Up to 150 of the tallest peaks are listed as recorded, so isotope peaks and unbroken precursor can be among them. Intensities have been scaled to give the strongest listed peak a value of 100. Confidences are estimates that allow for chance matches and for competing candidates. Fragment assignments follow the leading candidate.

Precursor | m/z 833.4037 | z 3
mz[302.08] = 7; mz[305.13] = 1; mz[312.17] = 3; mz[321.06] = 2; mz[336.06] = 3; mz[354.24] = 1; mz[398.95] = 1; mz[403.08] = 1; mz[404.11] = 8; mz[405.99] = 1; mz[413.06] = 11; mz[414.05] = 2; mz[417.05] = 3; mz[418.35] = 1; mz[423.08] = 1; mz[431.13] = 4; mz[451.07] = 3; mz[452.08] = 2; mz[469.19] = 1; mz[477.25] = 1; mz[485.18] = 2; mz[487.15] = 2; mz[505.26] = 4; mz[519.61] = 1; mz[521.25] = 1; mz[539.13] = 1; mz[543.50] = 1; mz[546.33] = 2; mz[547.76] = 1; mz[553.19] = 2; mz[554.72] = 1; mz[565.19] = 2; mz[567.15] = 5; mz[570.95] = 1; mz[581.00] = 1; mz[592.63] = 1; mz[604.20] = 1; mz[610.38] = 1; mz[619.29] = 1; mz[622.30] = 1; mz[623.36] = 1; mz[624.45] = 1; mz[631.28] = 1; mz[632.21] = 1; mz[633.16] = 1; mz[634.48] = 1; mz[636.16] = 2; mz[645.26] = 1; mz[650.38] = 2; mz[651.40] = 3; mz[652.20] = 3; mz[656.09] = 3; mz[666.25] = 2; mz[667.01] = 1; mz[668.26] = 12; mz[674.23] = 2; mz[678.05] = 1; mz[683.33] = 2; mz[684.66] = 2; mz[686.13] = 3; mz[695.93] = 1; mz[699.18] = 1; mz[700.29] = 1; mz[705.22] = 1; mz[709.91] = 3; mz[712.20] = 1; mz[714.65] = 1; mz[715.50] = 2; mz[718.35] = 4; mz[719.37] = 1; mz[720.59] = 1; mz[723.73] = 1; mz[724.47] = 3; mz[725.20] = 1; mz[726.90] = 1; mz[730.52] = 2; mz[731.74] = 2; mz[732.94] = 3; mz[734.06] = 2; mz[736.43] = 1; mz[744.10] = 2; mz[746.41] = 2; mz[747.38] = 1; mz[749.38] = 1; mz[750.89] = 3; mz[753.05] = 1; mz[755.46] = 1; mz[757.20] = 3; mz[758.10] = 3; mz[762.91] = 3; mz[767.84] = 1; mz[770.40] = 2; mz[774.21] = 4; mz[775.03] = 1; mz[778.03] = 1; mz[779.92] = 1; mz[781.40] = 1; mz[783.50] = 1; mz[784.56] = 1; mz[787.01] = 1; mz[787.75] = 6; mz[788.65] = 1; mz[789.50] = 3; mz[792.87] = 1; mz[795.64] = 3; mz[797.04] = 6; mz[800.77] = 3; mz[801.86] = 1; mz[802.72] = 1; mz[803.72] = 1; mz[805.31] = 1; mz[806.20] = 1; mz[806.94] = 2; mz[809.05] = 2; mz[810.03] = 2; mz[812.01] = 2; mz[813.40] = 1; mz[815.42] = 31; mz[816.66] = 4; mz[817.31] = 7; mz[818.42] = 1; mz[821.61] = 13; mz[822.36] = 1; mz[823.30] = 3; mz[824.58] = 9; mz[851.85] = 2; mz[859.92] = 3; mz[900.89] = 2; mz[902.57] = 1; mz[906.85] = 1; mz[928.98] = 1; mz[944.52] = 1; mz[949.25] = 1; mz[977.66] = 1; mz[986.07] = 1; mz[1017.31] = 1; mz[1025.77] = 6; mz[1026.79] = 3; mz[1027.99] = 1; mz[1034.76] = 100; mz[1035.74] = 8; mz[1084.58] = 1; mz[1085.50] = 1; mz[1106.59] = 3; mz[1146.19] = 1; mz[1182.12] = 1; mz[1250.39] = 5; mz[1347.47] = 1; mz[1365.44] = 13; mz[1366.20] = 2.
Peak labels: 1034.76 (y17++), 431.13 (b4), 312.17 (b3-H2O), 413.06 (b4-H2O), 302.08 (a3), 414.05 (b4-H2O isotope)
Candidate: [Acetyl]-ADTTPNGPQGAGAVQFM[Oxidation]MTNK[TMTpro], weak, 55% / [Acetyl]-ADTTPNGPQGAGAVQFMM[Oxidation]TNK[TMTpro], weak, 40%
These differ only in where the modification sits.
Measured neutral mass: 2497.189 Da

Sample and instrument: Taxonomy: Homo sapiens. The study examines how the acetyltransferase KAT8 acts within the NSL and MSL complexes in human cells. For this interactome part, FLAG-tagged NSL complex members (KANSL2, KANSL3, KAT8) were immunoprecipitated from THP-1 cells and compared with parental THP-1 cells, four replicates each, multiplexed with TMTpro. The sample: strain: THP-1; material: cells, anti-FLAG immunoprecipitate; treatment: anti-FLAG pull-down; mixed bait: parental, FLAG-KANSL2, FLAG-KANSL3, FLAG-KAT8. Proteins were subjected to digestion with trypsin. Mass spectrometer Orbitrap Fusion Lumos, fragmentation CID. The fragment scans are low resolution (about ±0.5 m/z).